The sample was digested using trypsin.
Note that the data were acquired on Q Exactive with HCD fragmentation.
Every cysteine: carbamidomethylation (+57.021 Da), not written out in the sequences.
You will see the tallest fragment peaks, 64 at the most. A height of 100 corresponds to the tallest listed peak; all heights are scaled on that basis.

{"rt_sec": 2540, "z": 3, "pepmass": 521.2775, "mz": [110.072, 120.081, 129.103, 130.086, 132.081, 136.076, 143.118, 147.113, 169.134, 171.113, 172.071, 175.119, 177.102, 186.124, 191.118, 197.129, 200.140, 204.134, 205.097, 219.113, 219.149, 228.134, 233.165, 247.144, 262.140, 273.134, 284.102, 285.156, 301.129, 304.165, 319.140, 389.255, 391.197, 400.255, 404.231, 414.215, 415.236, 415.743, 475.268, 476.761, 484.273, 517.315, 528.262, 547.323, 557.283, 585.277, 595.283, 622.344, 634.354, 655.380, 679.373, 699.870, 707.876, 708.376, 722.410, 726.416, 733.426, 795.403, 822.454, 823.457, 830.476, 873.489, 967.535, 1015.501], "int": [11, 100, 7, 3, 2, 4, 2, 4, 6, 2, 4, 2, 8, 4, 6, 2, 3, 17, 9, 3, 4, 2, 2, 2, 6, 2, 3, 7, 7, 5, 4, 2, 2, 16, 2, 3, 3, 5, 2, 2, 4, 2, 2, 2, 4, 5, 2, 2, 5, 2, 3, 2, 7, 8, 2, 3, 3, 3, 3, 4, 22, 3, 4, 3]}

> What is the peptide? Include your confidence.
{"FGNLYHPVSFPVGK": "very high, 99%"}

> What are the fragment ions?
120.081 = Imm-F | 830.476 = y(8) | 204.134 = y(2) | 400.255 = y(4) | 110.072 = Imm-H | 205.097 = b(2) | 177.102 = a(2) | 708.376 = y(13)^2+i | 129.103 = y(1)-H2O | 707.876 = y(13)^2 | 301.129 = b(3)-H2O | 285.156 = internal GNL | 169.134 = internal PV-CO | 634.354 = y(6) | 415.743 = y(8)^2 | 484.273 = y(9)^2 | 172.071 = internal GN | 319.140 = b(3) | 186.124 = y(2)-H2O | 147.113 = y(1) | 557.283 = y(10)-NH3^2 | 967.535 = y(9) | 136.076 = Imm-Y | 414.215 = b(4)-H2O | 679.373 = y(12)^2 | 200.140 = internal NL-CO | 130.086 = y(1)-NH3 | 733.426 = y(7) | 1015.501 = b(9) | 197.129 = internal PV | 228.134 = internal NL | 475.268 = y(9)-H2O^2 | 595.283 = b(5) | 547.323 = y(5) | 622.344 = y(11)^2 | 391.197 = internal NLY